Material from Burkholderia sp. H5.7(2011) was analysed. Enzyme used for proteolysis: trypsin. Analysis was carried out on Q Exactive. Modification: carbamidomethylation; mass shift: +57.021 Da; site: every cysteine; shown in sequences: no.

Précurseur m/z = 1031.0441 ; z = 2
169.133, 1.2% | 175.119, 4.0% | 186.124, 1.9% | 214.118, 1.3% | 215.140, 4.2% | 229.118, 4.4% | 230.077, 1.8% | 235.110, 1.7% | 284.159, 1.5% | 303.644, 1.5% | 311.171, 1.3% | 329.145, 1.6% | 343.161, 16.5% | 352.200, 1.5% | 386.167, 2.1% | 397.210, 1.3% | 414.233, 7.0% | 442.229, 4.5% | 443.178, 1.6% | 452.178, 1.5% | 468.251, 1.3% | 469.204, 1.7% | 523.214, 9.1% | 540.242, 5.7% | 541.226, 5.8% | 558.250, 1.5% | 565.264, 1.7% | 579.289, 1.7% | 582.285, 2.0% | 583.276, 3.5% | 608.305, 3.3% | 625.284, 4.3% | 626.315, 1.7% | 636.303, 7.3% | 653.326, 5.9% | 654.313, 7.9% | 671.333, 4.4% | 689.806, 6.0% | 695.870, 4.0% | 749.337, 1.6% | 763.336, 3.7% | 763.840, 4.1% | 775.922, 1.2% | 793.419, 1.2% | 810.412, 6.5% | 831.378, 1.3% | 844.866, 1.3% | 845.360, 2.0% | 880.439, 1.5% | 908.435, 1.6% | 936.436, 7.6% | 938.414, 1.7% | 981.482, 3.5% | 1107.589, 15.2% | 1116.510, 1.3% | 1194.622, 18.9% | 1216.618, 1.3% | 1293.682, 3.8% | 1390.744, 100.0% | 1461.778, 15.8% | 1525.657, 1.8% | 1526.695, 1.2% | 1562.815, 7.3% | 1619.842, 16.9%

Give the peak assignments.
175.12 y1, 810.41 y6, 1107.59 y9, 1194.62 y10, 1293.68 y11, 1390.74 y12, 695.87 y12 2+, 1461.78 y13, 1562.82 y14, 1619.84 y15, 229.12 b2, 343.16 b3, 442.23 b4, 671.33 b7, 582.29 b6-H2O, 583.28 b6-NH3, 653.33 b7-H2O, 654.31 b7-NH3, 414.23 a4, 186.12 int. NV-CO, 214.12 int. NV, 230.08 int. DN, 284.16 int. PVS, 329.15 int. DNV, 386.17 int. DNVG

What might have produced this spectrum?
IDNVGTAPVSPTVYMELVR
Estimated confidence: 99%